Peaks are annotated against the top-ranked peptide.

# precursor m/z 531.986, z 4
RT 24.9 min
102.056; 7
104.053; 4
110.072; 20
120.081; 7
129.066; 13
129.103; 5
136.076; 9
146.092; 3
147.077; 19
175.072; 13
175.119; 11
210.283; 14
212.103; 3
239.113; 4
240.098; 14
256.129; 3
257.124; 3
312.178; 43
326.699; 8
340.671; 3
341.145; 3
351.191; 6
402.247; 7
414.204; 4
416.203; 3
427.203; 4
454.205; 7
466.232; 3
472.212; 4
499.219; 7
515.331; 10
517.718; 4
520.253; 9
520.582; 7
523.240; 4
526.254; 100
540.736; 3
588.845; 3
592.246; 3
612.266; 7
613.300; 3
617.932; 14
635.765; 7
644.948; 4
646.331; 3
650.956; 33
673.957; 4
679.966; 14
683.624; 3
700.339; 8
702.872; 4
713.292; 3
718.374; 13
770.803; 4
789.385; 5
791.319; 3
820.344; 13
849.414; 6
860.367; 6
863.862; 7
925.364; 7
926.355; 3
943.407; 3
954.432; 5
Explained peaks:
- 175.119: y1
- 312.178: y2
- 427.203: y3
- 613.300: y5
- 700.339: y6
- 860.367: y7
- 499.219: y8^2+
- 592.246: y10^2+
- 635.765: y11^2+
- 617.932: y15^3+
- 650.956: y16^3+
- 679.966: y17^3+
- 175.072: b2
- 713.292: b12^2+
- 256.129: b3-18
- 791.319: b14-18^2+
- 147.077: a2
- 110.072: imm H
- 120.081: imm F
- 136.076: imm Y
Suggested sequence: SSVDRYFSADHC[Carbamidomethyl]SSVDHR - 99%
PTMs: carbamidomethylation on C12
Molecular formula: C87H129N29O32S
Theoretical neutral mass: 2123.9079 Da
Explained intensity: 40%
Bonds covered: 12 of 17

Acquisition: Taxonomy: Homo sapiens. Sample conditions: strain: U2OS; material: cells; method: Q Exactive HF; fraction: F3. The protease here was trypsin. Note that fragmentation was by HCD.